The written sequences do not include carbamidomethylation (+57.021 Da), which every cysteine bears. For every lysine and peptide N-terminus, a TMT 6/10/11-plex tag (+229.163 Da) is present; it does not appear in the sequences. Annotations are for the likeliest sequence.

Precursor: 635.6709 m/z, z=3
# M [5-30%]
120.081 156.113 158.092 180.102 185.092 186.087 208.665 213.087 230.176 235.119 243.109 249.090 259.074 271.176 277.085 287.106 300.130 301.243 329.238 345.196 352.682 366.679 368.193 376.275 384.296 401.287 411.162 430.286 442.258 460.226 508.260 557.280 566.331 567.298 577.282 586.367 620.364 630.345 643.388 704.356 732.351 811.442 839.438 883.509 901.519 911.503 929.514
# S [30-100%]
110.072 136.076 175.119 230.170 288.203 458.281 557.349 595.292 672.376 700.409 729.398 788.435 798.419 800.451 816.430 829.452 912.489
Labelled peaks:
* 158.09 = y1-NH3
* 175.12 = y1
* 186.09 = internal GQ
* 230.17 = intact tag
* 243.11 = internal GGQ
* 249.09 = internal M(ox)E-CO
* 259.07 = internal M(ox)E-H2O
* 271.18 = y2-NH3
* 277.09 = internal M(ox)E
* 288.20 = y2
* 300.13 = internal GGGQ
* 301.24 = a1
* 329.24 = b1
* 401.29 = y3
* 430.29 = a2
* 458.28 = b2
* 557.35 = b3
* 586.37 = y5
* 643.39 = y6
* 672.38 = b4
* 700.41 = y7
* 729.40 = b5
* 788.44 = a6
* 798.42 = b6-H2O
* 811.44 = y8-H2O
* 816.43 = b6
* 829.45 = y8
* 901.52 = a7
* 911.50 = b7-H2O
* 912.49 = y9-CH4SO
* 929.51 = b7
Interpretation: VEVDGSIM(ox)EGGGQILR - confident
Modified residues: oxidation on M8
Formula: C77[13C]4H138N21[15N]O28S
Calculated mass: 1903.9876 Da
Precursor error: +1.7 ppm
Explained intensity: 63%
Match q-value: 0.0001
Source protein: RNA 3'-terminal phosphate cyclase (RTCA, O00442)
Observed mass: 1903.991 Da
Order not fixed by the main ion series: G12-Q13

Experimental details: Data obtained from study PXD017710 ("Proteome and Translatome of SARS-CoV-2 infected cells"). The sample comes from Homo sapiens. Recorded for this sample: run type: fraction series; material: cells; fraction: 3. The digest was prepared with trypsin. The spectra come from Q Exactive HF, and fragmentation was by HCD.